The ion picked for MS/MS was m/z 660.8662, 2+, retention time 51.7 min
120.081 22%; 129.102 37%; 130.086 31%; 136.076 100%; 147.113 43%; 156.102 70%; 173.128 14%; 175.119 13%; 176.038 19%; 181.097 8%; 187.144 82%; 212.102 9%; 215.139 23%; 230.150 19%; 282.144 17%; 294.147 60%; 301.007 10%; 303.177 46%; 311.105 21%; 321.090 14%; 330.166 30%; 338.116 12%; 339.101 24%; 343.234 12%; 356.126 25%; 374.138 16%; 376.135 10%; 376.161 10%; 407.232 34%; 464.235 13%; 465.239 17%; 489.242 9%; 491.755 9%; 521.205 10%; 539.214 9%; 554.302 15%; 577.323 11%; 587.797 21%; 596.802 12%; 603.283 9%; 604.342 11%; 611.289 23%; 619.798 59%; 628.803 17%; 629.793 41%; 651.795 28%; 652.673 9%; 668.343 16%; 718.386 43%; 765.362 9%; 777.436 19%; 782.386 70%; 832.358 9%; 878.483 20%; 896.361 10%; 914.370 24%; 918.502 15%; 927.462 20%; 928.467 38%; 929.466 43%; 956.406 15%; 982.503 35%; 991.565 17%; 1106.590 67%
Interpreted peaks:
| m/z | ion |
|---|---|
| 147.113 | y1 +K |
| 464.235 | y4 +TSE |
| 577.323 | y5 +L |
| 777.436 | y6 +K(lac) |
| 878.483 | y7 +T |
| 991.565 | y8 +L |
| 1106.590 | y9 +D |
| 215.139 | b2 +TL |
| 330.166 | b3 +D |
| 129.102 | y1-H2O |
| 130.086 | y1-NH3 |
| 187.144 | a2 |
Peptide: TLDLTK(lac)LTSEK - 0.90
Mods: lactylation on K6
Chemical formula: C57H101N13O22
Intensity explained: 24%
Bond coverage: 7 of 10
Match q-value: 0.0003

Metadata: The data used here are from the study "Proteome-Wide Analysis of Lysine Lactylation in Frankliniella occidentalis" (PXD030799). The biological material was derived from Frankliniella sp. BIOUG14947-G11. Survey of lysine lactylation across the proteome of the western flower thrips, a vector of plant viruses. Whole thrips proteins were digested and lactylated peptides were enriched with an anti-lactyllysine antibody; there are no experimental groups. Sample details: material: whole insect; extract: anti-lactyllysine immunoaffinity enrichment. The digesting enzyme was trypsin. Measured on Q Exactive HF (HCD).